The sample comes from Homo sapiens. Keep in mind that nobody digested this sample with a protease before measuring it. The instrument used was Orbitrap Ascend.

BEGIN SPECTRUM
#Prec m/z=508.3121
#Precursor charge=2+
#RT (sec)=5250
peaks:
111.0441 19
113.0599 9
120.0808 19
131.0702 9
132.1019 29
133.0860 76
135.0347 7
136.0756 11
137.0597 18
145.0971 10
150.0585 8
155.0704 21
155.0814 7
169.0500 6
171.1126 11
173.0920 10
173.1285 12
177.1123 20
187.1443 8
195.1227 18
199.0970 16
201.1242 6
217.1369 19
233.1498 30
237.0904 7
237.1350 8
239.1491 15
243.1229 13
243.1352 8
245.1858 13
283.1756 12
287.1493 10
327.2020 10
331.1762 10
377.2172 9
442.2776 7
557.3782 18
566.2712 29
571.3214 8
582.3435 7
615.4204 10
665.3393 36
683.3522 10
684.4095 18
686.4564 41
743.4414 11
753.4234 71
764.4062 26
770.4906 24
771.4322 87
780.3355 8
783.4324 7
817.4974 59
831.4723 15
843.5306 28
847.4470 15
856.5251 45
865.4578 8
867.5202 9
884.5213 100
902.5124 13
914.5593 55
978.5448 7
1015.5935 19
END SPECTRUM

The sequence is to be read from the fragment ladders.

Since the precursor at m/z 508.3121 has charge 2+, its neutral mass is 1014.610 Da.

y ladder, starting at 19.018 for water plus a proton, read from the C-terminus:
y1 132.1019: +113.0841 = L/I
y2 245.1858: +113.0839 = L/I
y ion 843.5306: +598.3448 = an open gap
y ion 914.5593: +71.0287 = A
How far from the last y ion to MH+? 101.06 = T

b series from the N-terminal end, starting value H+ (1.007):
b2 173.0920: +172.0847 = a gap that could be A + T
b4 442.2776: +269.1856 = a gap that could be L/I + R
b5 571.3214: +129.0438 = E
b6 684.4095: +113.0881 = L/I
b7 771.4322: +87.0227 = S
b8 884.5213: +113.0891 = L/I
Beyond the last b ion, up to the whole peptide (MH+, less water): 113.09 = L/I

The steps fix TA{269.1856}ELSLL, where a mass stands for residues that they leave open. Any L could be I.

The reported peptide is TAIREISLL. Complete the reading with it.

IR weighs 269.185, for the gap of 269.1856.
Whole peptide: calculated 1014.607 Da, measured 1014.610.

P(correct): 0.99
Annotation:
132.10	y1
145.10	a2
155.08	b2-H2O
173.09	b2
245.19	y2
377.22	b7-H2O^2
442.28	b4
571.32	b5
684.41	b6
743.44	a7
753.42	b7-H2O
771.43	b7
843.53	y7
856.53	a8
884.52	b8
914.56	y8